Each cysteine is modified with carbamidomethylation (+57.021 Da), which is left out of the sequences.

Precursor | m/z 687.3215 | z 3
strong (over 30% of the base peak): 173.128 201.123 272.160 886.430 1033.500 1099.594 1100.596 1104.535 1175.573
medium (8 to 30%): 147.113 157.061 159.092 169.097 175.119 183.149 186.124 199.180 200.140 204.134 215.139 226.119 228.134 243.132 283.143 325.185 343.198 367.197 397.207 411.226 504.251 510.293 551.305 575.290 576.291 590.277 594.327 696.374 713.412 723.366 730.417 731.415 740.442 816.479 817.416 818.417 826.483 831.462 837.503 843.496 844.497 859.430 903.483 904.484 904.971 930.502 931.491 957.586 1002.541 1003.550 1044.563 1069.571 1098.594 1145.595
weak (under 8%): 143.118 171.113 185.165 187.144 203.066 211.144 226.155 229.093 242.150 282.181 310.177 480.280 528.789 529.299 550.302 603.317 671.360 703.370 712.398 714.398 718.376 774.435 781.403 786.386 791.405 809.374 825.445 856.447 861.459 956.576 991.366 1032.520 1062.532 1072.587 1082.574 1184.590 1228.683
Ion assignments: 147.113 is y1 +K, 310.177 is y2 +Y, 397.207 is y3 +S, 510.293 is y4 +I, 696.374 is y5 +W, 859.430 is y6 +Y, 1069.571 is y8 +PL, 1184.590 is y9 +D, 203.066 is b2 +SD, 991.366 is b9, 159.092 is immonium W
Putative peptide: SDCQDAAKDPLYWISYK, probability 0.90
Modified residues: only the fixed ones; Calculated monoisotopic mass: 2058.9357 Da; Mass error: +3.4 ppm; Explained intensity: 9%; Source protein: Sema domain-containing protein (A0A7M7QRF8); Location: 522-538; Organism: Nasonia vitripennis; Order taken from the database: S1-D2, C3-K8, P10-L11

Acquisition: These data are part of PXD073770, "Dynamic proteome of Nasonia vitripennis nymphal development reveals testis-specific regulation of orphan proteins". Sample species: Nasonia vitripennis. Proteolysis: trypsin. MS/MS acquired on Q Exactive HF.